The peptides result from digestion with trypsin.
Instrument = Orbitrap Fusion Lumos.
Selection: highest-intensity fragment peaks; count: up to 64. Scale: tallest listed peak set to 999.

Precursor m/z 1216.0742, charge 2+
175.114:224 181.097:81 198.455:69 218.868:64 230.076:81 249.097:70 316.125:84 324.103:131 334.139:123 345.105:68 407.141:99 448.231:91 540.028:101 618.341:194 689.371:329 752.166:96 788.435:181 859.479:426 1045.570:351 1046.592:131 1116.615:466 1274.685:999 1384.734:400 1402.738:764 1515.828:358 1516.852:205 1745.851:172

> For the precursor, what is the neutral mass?
M = (m/z − 1.00728) × 2 = 2430.134 Da.

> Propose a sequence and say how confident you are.
YC(cam)TFNDDIQGTASVAVAGLMAAR (very strong, 99%)

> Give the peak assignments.
448.23 (y4+), 618.34 (y6+ +GL), 689.37 (y7+ +A), 788.44 (y8+ +V), 859.48 (y9+ +A), 1045.57 (y11+ +SV), 1116.62 (y12+ +A), 1274.69 (y14+ +GT), 1402.74 (y15+ +Q), 1515.83 (y16+ +I), 1745.85 (y18+ +DD), 324.10 (b2+ +YC(cam)), 1384.73 (y15-H2O+), 407.14 (b3-H2O+), 230.08 (internal ND), 345.11 (internal NDD)

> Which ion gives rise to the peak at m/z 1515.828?
m/z: 1515.828 | Ion: y16+ | Description: the last 16 residues (IQGTASVAVAGLMAAR), charge 1+

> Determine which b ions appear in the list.
b2.

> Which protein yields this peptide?
Malic enzyme (g.35329, A0A1B6FNU9, Cuerna arida), residues 89 to 111.

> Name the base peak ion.
The signal at m/z 1274.685 is annotated y14+: the last 14 residues (GTASVAVAGLMAAR), charge 1+.